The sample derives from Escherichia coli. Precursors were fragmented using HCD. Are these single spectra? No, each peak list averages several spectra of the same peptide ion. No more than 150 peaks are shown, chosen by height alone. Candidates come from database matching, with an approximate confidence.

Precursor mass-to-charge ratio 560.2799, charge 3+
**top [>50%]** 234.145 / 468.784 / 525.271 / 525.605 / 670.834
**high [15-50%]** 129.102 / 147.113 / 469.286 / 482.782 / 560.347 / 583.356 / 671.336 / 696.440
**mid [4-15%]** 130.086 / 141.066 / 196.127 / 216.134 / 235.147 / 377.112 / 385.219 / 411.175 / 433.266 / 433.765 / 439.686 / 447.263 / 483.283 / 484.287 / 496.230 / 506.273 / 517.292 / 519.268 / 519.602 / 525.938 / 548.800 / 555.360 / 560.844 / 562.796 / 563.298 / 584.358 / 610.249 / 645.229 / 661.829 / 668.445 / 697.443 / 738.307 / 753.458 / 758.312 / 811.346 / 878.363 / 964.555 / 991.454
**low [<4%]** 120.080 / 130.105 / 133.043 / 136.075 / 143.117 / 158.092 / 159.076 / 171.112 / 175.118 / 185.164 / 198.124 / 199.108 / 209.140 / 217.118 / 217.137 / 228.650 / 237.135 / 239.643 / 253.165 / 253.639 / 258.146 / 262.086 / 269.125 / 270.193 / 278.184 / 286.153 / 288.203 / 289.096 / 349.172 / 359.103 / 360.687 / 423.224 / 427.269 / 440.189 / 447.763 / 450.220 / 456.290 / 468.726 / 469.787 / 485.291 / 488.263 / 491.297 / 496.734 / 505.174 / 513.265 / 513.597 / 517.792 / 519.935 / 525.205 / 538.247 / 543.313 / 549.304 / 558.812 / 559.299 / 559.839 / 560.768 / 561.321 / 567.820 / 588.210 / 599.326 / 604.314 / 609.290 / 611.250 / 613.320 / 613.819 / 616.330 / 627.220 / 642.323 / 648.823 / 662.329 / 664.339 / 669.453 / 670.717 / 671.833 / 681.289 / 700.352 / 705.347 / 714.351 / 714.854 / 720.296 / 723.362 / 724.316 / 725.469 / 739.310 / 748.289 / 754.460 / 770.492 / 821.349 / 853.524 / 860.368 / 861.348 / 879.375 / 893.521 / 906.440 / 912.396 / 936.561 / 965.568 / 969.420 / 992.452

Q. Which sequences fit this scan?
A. LRDVVIGM[+57.0215]GACT[+57.0215]DSK [confident]

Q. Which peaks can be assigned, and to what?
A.
| m/z | ion |
|---|---|
| 129.102 | y1-18 |
| 130.086 | y1-17 |
| 130.105 | y1-18+i |
| 147.113 | y1 |
| 216.134 | y2-18 |
| 217.118 | y2-17 |
| 217.137 | y2-18+i |
| 234.145 | y2 |
| 235.147 | y2+i |
| 253.165 | b2-17 |
| 270.193 | b2 |
| 349.172 | y3 |
| 359.103 | internal-CT[+57.0215]D-18 |
| 377.112 | internal-CT[+57.0215]D |
| 385.219 | b3 |
| 456.290 | a4 |
| 484.287 | b4 |
| 485.291 | b4+i |
| 555.360 | a5 |
| 583.356 | b5 |
| 584.358 | b5+i |
| 610.249 | y5 |
| 611.250 | y5+i |
| 668.445 | a6 |
| 669.453 | a6+i |
| 681.289 | y6 |
| 696.440 | b6 |
| 697.443 | b6+i |
| 720.296 | y7-18 |
| 725.469 | a7 |
| 738.307 | y7 |
| 739.310 | y7+i |
| 753.458 | b7 |
| 754.460 | b7+i |